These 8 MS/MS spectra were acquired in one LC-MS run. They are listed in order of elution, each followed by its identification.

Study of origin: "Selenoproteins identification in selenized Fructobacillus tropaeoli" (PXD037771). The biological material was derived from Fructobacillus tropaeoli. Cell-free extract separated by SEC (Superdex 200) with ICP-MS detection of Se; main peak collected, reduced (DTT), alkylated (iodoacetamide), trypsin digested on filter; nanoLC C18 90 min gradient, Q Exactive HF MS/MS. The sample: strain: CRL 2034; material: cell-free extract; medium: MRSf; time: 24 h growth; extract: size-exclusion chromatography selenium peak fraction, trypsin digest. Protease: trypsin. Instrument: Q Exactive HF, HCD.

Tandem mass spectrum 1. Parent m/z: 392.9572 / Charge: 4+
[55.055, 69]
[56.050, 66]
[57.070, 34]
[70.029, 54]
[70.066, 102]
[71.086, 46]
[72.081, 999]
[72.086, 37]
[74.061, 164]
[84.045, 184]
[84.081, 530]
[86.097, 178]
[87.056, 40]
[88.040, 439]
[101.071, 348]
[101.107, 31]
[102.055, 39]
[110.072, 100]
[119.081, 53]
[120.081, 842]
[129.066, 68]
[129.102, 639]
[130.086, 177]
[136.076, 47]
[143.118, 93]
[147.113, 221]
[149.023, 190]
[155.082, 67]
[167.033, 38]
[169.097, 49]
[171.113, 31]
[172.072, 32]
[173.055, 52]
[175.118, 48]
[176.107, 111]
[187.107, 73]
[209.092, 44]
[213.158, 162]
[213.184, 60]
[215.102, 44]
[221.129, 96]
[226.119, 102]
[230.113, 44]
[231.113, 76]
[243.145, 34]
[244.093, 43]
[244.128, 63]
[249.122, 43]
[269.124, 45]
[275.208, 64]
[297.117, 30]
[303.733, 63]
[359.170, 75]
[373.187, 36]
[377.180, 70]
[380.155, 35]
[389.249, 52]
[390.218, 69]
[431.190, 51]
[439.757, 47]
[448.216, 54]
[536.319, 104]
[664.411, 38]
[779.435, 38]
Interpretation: FTQADGAVDKFNKK (0.99)
Peaks accounted for:
[55.055, 69] n/a
[56.050, 66] n/a
[57.070, 34] n/a
[70.029, 54] n/a
[70.066, 102] n/a
[71.086, 46] n/a
[72.081, 999] immonium V
[72.086, 37] n/a
[74.061, 164] y1++
[84.045, 184] immonium Q-NH3
[84.081, 530] immonium K-NH3
[86.097, 178] n/a
[87.056, 40] immonium N
[88.040, 439] immonium D
[101.071, 348] immonium Q
[101.107, 31] immonium K
[102.055, 39] n/a
[110.072, 100] n/a
[119.081, 53] n/a
[120.081, 842] immonium F
[129.066, 68] int(GA)
[129.102, 639] y1-H2O
[130.086, 177] y1-NH3
[136.076, 47] n/a
[143.118, 93] int(AV-CO)
[147.113, 221] y1
[149.023, 190] n/a
[155.082, 67] n/a
[167.033, 38] n/a
[169.097, 49] n/a
[171.113, 31] int(AV)
[172.072, 32] n/a
[173.055, 52] int(DG)
[175.118, 48] n/a
[176.107, 111] n/a
[187.107, 73] int(VD-CO)
[209.092, 44] n/a
[213.158, 162] n/a
[213.184, 60] n/a
[215.102, 44] int(VD)
[221.129, 96] a2
[226.119, 102] n/a
[230.113, 44] int(TQ)
[231.113, 76] b2-H2O
[243.145, 34] int(NK)
[244.093, 43] int(ADG)
[244.128, 63] int(DK)
[249.122, 43] b2
[269.124, 45] n/a
[275.208, 64] y2
[297.117, 30] n/a
[303.733, 63] n/a
[359.170, 75] b3-H2O
[373.187, 36] n/a
[377.180, 70] b3
[380.155, 35] n/a
[389.249, 52] y3
[390.218, 69] y6++
[431.190, 51] b4-NH3
[439.757, 47] y7++
[448.216, 54] b4
[536.319, 104] y4
[664.411, 38] y5
[779.435, 38] y6

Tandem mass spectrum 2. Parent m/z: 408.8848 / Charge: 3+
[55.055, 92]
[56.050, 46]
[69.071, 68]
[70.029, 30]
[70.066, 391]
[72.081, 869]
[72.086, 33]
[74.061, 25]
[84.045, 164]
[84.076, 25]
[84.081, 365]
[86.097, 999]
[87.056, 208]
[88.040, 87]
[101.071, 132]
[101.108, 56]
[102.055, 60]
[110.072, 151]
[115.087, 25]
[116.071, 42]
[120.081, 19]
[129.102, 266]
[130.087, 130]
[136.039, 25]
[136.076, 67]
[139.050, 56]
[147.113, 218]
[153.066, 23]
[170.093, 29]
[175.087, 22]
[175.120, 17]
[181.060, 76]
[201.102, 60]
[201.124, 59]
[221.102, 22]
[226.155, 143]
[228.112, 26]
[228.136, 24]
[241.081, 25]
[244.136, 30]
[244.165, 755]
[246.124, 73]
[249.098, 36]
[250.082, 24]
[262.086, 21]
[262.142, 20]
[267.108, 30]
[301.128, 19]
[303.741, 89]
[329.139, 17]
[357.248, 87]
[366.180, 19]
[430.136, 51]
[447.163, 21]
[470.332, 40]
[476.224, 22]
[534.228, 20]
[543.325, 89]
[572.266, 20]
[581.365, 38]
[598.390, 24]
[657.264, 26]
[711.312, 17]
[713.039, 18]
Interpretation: NM[Oxidation]EHVQIIPK (0.99)
Peaks accounted for:
[55.055, 92] n/a
[56.050, 46] n/a
[69.071, 68] n/a
[70.029, 30] n/a
[70.066, 391] immonium P
[72.081, 869] immonium V
[72.086, 33] n/a
[74.061, 25] y1++
[84.045, 164] immonium E-H2O
[84.076, 25] n/a
[84.081, 365] immonium K-NH3
[86.097, 999] immonium L/I
[87.056, 208] a1
[88.040, 87] n/a
[101.071, 132] immonium Q
[101.108, 56] immonium K
[102.055, 60] immonium E
[110.072, 151] immonium H
[115.087, 25] n/a
[116.071, 42] n/a
[120.081, 19] n/a
[129.102, 266] y1-H2O
[130.087, 130] y1-NH3
[136.039, 25] n/a
[136.076, 67] n/a
[139.050, 56] n/a
[147.113, 218] y1
[153.066, 23] n/a
[170.093, 29] n/a
[175.087, 22] n/a
[175.120, 17] n/a
[181.060, 76] n/a
[201.102, 60] n/a
[201.124, 59] n/a
[221.102, 22] n/a
[226.155, 143] y2-H2O
[228.112, 26] n/a
[228.136, 24] int(VQ)
[241.081, 25] n/a
[244.136, 30] n/a
[244.165, 755] y2
[246.124, 73] n/a
[249.098, 36] int(EH-H2O)
[250.082, 24] n/a
[262.086, 21] b2
[262.142, 20] n/a
[267.108, 30] int(EH)
[301.128, 19] n/a
[303.741, 89] n/a
[329.139, 17] n/a
[357.248, 87] y3
[366.180, 19] n/a
[430.136, 51] n/a
[447.163, 21] n/a
[470.332, 40] y4
[476.224, 22] n/a
[534.228, 20] n/a
[543.325, 89] n/a
[572.266, 20] n/a
[581.365, 38] y5-NH3
[598.390, 24] y5
[657.264, 26] n/a
[711.312, 17] n/a
[713.039, 18] n/a

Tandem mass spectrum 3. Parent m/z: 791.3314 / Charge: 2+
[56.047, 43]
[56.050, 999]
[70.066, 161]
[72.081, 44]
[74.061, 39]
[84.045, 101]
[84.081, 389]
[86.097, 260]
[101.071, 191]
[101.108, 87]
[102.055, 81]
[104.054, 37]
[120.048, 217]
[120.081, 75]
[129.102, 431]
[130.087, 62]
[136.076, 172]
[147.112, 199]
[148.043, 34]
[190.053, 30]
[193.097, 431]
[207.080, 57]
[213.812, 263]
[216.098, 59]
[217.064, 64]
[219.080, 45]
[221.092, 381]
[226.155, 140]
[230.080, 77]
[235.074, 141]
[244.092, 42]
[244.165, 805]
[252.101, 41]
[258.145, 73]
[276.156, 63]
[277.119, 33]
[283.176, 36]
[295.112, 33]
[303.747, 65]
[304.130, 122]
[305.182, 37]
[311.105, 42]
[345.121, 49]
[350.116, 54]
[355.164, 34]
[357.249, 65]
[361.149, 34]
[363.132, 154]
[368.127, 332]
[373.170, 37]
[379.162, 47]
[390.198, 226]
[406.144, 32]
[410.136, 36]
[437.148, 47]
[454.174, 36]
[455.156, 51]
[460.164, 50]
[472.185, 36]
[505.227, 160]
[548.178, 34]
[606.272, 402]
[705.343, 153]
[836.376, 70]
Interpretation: GYM[Oxidation]SQYMVTDNEK (0.99)
Peaks accounted for:
[56.047, 43] n/a
[56.050, 999] n/a
[70.066, 161] n/a
[72.081, 44] immonium V
[74.061, 39] immonium T
[84.045, 101] immonium E-H2O
[84.081, 389] immonium K-NH3
[86.097, 260] n/a
[101.071, 191] immonium Q
[101.108, 87] immonium K
[102.055, 81] immonium E
[104.054, 37] immonium M
[120.048, 217] n/a
[120.081, 75] n/a
[129.102, 431] y1-H2O
[130.087, 62] y1-NH3
[136.076, 172] immonium Y
[147.112, 199] y1
[148.043, 34] n/a
[190.053, 30] n/a
[193.097, 431] a2
[207.080, 57] n/a
[213.812, 263] n/a
[216.098, 59] n/a
[217.064, 64] n/a
[219.080, 45] n/a
[221.092, 381] b2
[226.155, 140] n/a
[230.080, 77] n/a
[235.074, 141] n/a
[244.092, 42] n/a
[244.165, 805] n/a
[252.101, 41] n/a
[258.145, 73] y2-H2O
[276.156, 63] y2
[277.119, 33] n/a
[283.176, 36] n/a
[295.112, 33] n/a
[303.747, 65] n/a
[304.130, 122] b3-CH4SO
[305.182, 37] n/a
[311.105, 42] n/a
[345.121, 49] int(M[Oxidation]SQ-H2O)
[350.116, 54] b3-H2O
[355.164, 34] n/a
[357.249, 65] n/a
[361.149, 34] int(SQY-H2O)
[363.132, 154] int(M[Oxidation]SQ)
[368.127, 332] b3
[373.170, 37] y3-NH3
[379.162, 47] int(SQY)
[390.198, 226] y3
[406.144, 32] n/a
[410.136, 36] n/a
[437.148, 47] b4-H2O
[454.174, 36] n/a
[455.156, 51] b4
[460.164, 50] int(TDNE)
[472.185, 36] n/a
[505.227, 160] y4
[548.178, 34] n/a
[606.272, 402] y5
[705.343, 153] y6
[836.376, 70] y7

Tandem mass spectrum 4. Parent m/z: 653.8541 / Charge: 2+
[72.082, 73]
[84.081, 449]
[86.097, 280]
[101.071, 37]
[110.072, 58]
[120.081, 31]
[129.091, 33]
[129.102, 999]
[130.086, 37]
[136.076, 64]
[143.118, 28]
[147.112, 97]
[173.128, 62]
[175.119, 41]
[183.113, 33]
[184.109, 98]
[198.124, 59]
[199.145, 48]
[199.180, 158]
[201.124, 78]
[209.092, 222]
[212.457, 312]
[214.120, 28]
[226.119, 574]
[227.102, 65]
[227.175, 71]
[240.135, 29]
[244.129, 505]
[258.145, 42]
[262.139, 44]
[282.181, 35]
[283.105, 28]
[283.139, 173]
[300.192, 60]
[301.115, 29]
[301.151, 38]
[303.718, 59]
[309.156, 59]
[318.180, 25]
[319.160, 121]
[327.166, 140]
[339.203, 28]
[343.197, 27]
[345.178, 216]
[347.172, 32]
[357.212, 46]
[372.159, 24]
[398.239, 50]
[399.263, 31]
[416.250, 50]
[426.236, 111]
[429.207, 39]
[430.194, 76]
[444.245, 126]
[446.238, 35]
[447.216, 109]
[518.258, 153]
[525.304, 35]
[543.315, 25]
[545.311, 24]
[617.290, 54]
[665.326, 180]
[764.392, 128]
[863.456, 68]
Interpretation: DKTVVVFAQGDK (0.99)
Peaks accounted for:
[72.082, 73] immonium V
[84.081, 449] immonium K-NH3
[86.097, 280] n/a
[101.071, 37] immonium Q
[110.072, 58] n/a
[120.081, 31] immonium F
[129.091, 33] n/a
[129.102, 999] y1-H2O
[130.086, 37] y1-NH3
[136.076, 64] n/a
[143.118, 28] n/a
[147.112, 97] y1
[173.128, 62] int(TV-CO)
[175.119, 41] n/a
[183.113, 33] int(TV-H2O)
[184.109, 98] n/a
[198.124, 59] n/a
[199.145, 48] int(VV)
[199.180, 158] n/a
[201.124, 78] int(TV)
[209.092, 222] n/a
[212.457, 312] n/a
[214.120, 28] n/a
[226.119, 574] b2-H2O
[227.102, 65] b2-NH3
[227.175, 71] n/a
[240.135, 29] n/a
[244.129, 505] b2
[258.145, 42] n/a
[262.139, 44] y2
[282.181, 35] int(TVV-H2O)
[283.105, 28] n/a
[283.139, 173] n/a
[300.192, 60] int(TVV)
[301.115, 29] int(QGD)
[301.151, 38] y3-H2O
[303.718, 59] n/a
[309.156, 59] n/a
[318.180, 25] int(VFA)
[319.160, 121] y3
[327.166, 140] b3-H2O
[339.203, 28] n/a
[343.197, 27] n/a
[345.178, 216] b3
[347.172, 32] int(FAQ)
[357.212, 46] n/a
[372.159, 24] n/a
[398.239, 50] n/a
[399.263, 31] n/a
[416.250, 50] a4
[426.236, 111] b4-H2O
[429.207, 39] y4-H2O
[430.194, 76] y4-NH3
[444.245, 126] b4
[446.238, 35] int(VFAQ)
[447.216, 109] y4
[518.258, 153] y5
[525.304, 35] b5-H2O
[543.315, 25] b5
[545.311, 24] n/a
[617.290, 54] n/a
[665.326, 180] y6
[764.392, 128] y7
[863.456, 68] y8

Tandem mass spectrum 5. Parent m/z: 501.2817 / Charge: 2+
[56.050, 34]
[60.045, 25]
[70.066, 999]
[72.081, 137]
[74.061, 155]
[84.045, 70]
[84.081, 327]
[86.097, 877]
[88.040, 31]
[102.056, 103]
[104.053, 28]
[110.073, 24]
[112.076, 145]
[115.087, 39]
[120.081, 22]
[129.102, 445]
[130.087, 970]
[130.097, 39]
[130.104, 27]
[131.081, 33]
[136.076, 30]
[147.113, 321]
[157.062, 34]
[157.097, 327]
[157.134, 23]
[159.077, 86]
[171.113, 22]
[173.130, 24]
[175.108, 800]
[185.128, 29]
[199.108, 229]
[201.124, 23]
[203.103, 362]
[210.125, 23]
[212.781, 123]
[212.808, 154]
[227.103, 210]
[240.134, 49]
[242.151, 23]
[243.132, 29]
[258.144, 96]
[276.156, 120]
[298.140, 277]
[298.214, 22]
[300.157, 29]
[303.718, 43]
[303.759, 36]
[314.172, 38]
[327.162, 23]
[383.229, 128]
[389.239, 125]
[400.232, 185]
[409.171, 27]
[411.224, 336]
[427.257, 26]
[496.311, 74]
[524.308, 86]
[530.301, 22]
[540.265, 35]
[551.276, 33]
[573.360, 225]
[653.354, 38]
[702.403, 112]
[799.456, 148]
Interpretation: TTPEALIEK (0.99)
Peaks accounted for:
[56.050, 34] n/a
[60.045, 25] n/a
[70.066, 999] immonium P
[72.081, 137] n/a
[74.061, 155] a1
[84.045, 70] immonium E-H2O
[84.081, 327] immonium K-NH3
[86.097, 877] immonium L/I
[88.040, 31] n/a
[102.056, 103] immonium E
[104.053, 28] n/a
[110.073, 24] n/a
[112.076, 145] n/a
[115.087, 39] n/a
[120.081, 22] n/a
[129.102, 445] y1-H2O
[130.087, 970] y1-NH3
[130.097, 39] n/a
[130.104, 27] y1-H2O M+1
[131.081, 33] n/a
[136.076, 30] n/a
[147.113, 321] y1
[157.062, 34] n/a
[157.097, 327] n/a
[157.134, 23] int(AL-CO)
[159.077, 86] n/a
[171.113, 22] int(TP-CO)
[173.130, 24] n/a
[175.108, 800] a2
[185.128, 29] int(AL)
[199.108, 229] int(TP)
[201.124, 23] n/a
[203.103, 362] b2
[210.125, 23] n/a
[212.781, 123] n/a
[212.808, 154] n/a
[227.103, 210] int(PE)
[240.134, 49] n/a
[242.151, 23] n/a
[243.132, 29] int(IE)
[258.144, 96] y2-H2O
[276.156, 120] y2
[298.140, 277] int(PEA)
[298.214, 22] int(ALI)
[300.157, 29] b3
[303.718, 43] n/a
[303.759, 36] n/a
[314.172, 38] int(EAL)
[327.162, 23] n/a
[383.229, 128] n/a
[389.239, 125] y3
[400.232, 185] y7++
[409.171, 27] n/a
[411.224, 336] int(PEAL)
[427.257, 26] int(EALI)
[496.311, 74] n/a
[524.308, 86] int(PEALI)
[530.301, 22] n/a
[540.265, 35] n/a
[551.276, 33] n/a
[573.360, 225] y5
[653.354, 38] int(PEALIE)
[702.403, 112] y6
[799.456, 148] y7

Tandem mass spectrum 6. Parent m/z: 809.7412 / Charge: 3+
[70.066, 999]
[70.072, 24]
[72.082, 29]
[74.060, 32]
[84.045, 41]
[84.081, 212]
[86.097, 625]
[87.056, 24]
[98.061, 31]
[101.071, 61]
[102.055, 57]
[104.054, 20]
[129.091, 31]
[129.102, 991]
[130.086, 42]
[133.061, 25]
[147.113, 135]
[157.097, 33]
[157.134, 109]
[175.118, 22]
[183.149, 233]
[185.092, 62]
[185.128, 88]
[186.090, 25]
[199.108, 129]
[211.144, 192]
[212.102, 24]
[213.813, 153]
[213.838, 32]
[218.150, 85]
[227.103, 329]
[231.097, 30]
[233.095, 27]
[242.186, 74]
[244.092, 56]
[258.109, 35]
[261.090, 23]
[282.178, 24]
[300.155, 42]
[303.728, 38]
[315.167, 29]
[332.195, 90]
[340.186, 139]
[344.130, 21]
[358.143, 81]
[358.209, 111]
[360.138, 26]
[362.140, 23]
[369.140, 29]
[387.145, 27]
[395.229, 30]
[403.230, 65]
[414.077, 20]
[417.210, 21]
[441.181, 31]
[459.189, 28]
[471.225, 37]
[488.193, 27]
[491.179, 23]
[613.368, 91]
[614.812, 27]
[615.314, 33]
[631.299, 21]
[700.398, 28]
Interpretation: LPEMTEEQLKPSGTGESPLANAK (0.90)
Peaks accounted for:
[70.066, 999] immonium P
[70.072, 24] n/a
[72.082, 29] n/a
[74.060, 32] y1++
[84.045, 41] immonium E-H2O
[84.081, 212] immonium K-NH3
[86.097, 625] immonium L/I
[87.056, 24] immonium N
[98.061, 31] n/a
[101.071, 61] immonium Q
[102.055, 57] immonium E
[104.054, 20] immonium M
[129.091, 31] n/a
[129.102, 991] y1-H2O
[130.086, 42] y1-NH3
[133.061, 25] n/a
[147.113, 135] y1
[157.097, 33] int(PS-CO)
[157.134, 109] int(LA-CO)
[175.118, 22] n/a
[183.149, 233] a2
[185.092, 62] int(PS)
[185.128, 88] int(LA)
[186.090, 25] n/a
[199.108, 129] int(PE-CO)
[211.144, 192] b2
[212.102, 24] n/a
[213.813, 153] n/a
[213.838, 32] n/a
[218.150, 85] y2
[227.103, 329] int(PE)
[231.097, 30] int(TE)
[233.095, 27] int(MT)
[242.186, 74] int(LK)
[244.092, 56] n/a
[258.109, 35] int(EQ)
[261.090, 23] int(EM)
[282.178, 24] n/a
[300.155, 42] n/a
[303.728, 38] n/a
[315.167, 29] y3-NH3
[332.195, 90] y3
[340.186, 139] b3
[344.130, 21] int(EMT-H2O)
[358.143, 81] int(PEM)
[358.209, 111] n/a
[360.138, 26] int(TEE)
[362.140, 23] int(EMT)
[369.140, 29] n/a
[387.145, 27] n/a
[395.229, 30] n/a
[403.230, 65] y4
[414.077, 20] n/a
[417.210, 21] n/a
[441.181, 31] n/a
[459.189, 28] int(PEMT)
[471.225, 37] b4
[488.193, 27] n/a
[491.179, 23] int(EMTE)
[613.368, 91] y6
[614.812, 27] y13++
[615.314, 33] y13++ M+1
[631.299, 21] n/a
[700.398, 28] y7

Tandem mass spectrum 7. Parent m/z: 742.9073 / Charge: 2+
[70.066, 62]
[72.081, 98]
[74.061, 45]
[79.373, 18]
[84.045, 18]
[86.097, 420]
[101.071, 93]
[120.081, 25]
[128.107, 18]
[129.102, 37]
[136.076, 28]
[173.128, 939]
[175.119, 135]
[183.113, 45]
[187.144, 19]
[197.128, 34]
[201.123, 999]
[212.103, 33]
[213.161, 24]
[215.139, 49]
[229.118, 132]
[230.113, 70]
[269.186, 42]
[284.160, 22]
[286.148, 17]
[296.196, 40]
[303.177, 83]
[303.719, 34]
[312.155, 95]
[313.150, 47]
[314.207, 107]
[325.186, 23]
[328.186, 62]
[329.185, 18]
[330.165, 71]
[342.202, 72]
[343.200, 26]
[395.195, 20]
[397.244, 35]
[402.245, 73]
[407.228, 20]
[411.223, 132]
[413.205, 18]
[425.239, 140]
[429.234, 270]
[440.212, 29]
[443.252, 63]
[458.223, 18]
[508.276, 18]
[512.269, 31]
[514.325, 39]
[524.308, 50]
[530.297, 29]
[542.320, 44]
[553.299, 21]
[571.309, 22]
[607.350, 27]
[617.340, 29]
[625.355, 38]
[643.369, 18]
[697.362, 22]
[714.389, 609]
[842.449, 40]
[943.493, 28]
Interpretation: TVLDLTQPSQVQR (0.99)
Peaks accounted for:
[70.066, 62] immonium P
[72.081, 98] immonium V
[74.061, 45] a1
[79.373, 18] n/a
[84.045, 18] immonium Q-NH3
[86.097, 420] immonium L/I
[101.071, 93] immonium Q
[120.081, 25] n/a
[128.107, 18] n/a
[129.102, 37] n/a
[136.076, 28] n/a
[173.128, 939] a2
[175.119, 135] y1
[183.113, 45] b2-H2O
[187.144, 19] int(LT-CO)
[197.128, 34] int(LT-H2O)
[201.123, 999] b2
[212.103, 33] int(TQ-H2O)
[213.161, 24] int(VL)
[215.139, 49] int(LT)
[229.118, 132] int(LD)
[230.113, 70] int(TQ)
[269.186, 42] n/a
[284.160, 22] n/a
[286.148, 17] y2-NH3
[296.196, 40] b3-H2O
[303.177, 83] y2
[303.719, 34] n/a
[312.155, 95] int(DLT-H2O)
[313.150, 47] int(QPS)
[314.207, 107] b3
[325.186, 23] int(LTQ-H2O)
[328.186, 62] int(VLD)
[329.185, 18] n/a
[330.165, 71] int(DLT)
[342.202, 72] int(LDL)
[343.200, 26] int(LTQ)
[395.195, 20] n/a
[397.244, 35] n/a
[402.245, 73] y3
[407.228, 20] n/a
[411.223, 132] b4-H2O
[413.205, 18] n/a
[425.239, 140] n/a
[429.234, 270] b4
[440.212, 29] n/a
[443.252, 63] int(LDLT)
[458.223, 18] int(DLTQ)
[508.276, 18] n/a
[512.269, 31] n/a
[514.325, 39] a5
[524.308, 50] b5-H2O
[530.297, 29] n/a
[542.320, 44] b5
[553.299, 21] n/a
[571.309, 22] n/a
[607.350, 27] n/a
[617.340, 29] y5
[625.355, 38] b6-H2O
[643.369, 18] b6
[697.362, 22] y6-NH3
[714.389, 609] y6
[842.449, 40] y7
[943.493, 28] y8

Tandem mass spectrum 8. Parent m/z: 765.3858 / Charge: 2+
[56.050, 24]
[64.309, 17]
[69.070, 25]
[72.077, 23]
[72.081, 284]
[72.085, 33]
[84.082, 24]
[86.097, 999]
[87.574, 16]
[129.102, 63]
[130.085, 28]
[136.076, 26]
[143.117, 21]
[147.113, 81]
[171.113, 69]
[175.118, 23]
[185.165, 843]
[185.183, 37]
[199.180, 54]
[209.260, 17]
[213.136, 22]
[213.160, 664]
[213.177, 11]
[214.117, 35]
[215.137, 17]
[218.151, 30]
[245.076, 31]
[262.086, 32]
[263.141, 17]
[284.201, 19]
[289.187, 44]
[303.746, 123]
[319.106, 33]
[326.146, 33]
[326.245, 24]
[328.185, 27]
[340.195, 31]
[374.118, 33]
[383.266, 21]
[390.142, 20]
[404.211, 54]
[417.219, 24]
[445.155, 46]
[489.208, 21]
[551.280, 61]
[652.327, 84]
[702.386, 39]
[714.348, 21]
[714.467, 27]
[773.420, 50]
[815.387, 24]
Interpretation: VIIGGGM[Oxidation]AYTFDAAK (0.99)
Peaks accounted for:
[56.050, 24] n/a
[64.309, 17] n/a
[69.070, 25] n/a
[72.077, 23] n/a
[72.081, 284] immonium V
[72.085, 33] n/a
[84.082, 24] immonium K-NH3
[86.097, 999] immonium L/I
[87.574, 16] n/a
[129.102, 63] y1-H2O
[130.085, 28] y1-NH3
[136.076, 26] immonium Y
[143.117, 21] int(IG-CO)
[147.113, 81] y1
[171.113, 69] int(IG)
[175.118, 23] n/a
[185.165, 843] a2
[185.183, 37] n/a
[199.180, 54] n/a
[209.260, 17] n/a
[213.136, 22] n/a
[213.160, 664] b2
[213.177, 11] n/a
[214.117, 35] n/a
[215.137, 17] n/a
[218.151, 30] y2
[245.076, 31] n/a
[262.086, 32] int(GGM[Oxidation])
[263.141, 17] n/a
[284.201, 19] n/a
[289.187, 44] y3
[303.746, 123] n/a
[319.106, 33] int(GGGM[Oxidation])
[326.146, 33] n/a
[326.245, 24] b3
[328.185, 27] n/a
[340.195, 31] n/a
[374.118, 33] n/a
[383.266, 21] b4
[390.142, 20] n/a
[404.211, 54] y4
[417.219, 24] n/a
[445.155, 46] n/a
[489.208, 21] n/a
[551.280, 61] y5
[652.327, 84] y6
[702.386, 39] n/a
[714.348, 21] n/a
[714.467, 27] n/a
[773.420, 50] n/a
[815.387, 24] y7